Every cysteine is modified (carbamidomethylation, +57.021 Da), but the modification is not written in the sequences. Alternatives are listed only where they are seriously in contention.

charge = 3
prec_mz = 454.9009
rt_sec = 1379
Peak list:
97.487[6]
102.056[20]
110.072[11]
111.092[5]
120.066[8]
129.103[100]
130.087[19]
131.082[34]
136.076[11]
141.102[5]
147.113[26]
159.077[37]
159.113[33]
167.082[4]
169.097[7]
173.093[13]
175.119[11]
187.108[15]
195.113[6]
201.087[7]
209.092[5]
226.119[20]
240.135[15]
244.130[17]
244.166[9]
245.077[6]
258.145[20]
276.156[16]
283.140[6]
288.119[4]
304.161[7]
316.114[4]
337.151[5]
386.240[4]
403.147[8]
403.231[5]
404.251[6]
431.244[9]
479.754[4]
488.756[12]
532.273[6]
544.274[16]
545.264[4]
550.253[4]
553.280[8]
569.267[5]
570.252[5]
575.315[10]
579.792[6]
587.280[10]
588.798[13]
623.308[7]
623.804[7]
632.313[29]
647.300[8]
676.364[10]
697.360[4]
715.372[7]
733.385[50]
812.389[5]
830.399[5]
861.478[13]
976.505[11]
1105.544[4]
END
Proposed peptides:
1. VSAEDKGTGNKEK 0.99
PTMs: none | Elemental formula: C55H95N17O23 | Mass error: +1.6 ppm | Explained intensity: 78% | Backbone bonds with an ion: 11 of 12 | Observed mass: 1361.681 Da | Stretches of unproven order: G9-N10
Fragment matches: 102.056 [imm E] | 129.103 [y(1)-18] | 130.087 [y(1)-17] | 131.082 [int SA-28] | 147.113 [y(1)] | 159.077 [int SA] | 159.113 [a(2)] | 169.097 [b(2)-18] | 173.093 [int AE-28] | 187.108 [b(2)] | 201.087 [int AE] | 240.135 [b(3)-18] | 244.130 [int DK] | 245.077 [int ED] | 258.145 [b(3)] | 276.156 [y(2)] | 288.119 [int SAE] | 316.114 [int AED] | 386.240 [y(3)-18] | 403.147 [int SAED] | 404.251 [y(3)] | 431.244 [y(8)^2] | 479.754 [y(9)-18^2] | 488.756 [y(9)^2] | 544.274 [b(11)^2] | 553.280 [y(10)^2] | 575.315 [y(5)] | 579.792 [y(11)-18^2] | 588.798 [y(11)^2] | 623.308 [y(12)-18^2] | 623.804 [y(12)-17^2] | 632.313 [y(12)^2] | 676.364 [y(6)] | 715.372 [y(7)-18] | 733.385 [y(7)] | 861.478 [y(8)] | 976.505 [y(9)] | 1105.544 [y(10)]

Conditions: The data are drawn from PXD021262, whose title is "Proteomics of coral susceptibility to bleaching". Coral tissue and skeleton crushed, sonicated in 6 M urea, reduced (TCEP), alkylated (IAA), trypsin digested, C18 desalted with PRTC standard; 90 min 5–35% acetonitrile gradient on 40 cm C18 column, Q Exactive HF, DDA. The sample: organism: Montipora capitata; material: coral tissue and skeletal matrix. The protease here was trypsin. These are HCD spectra.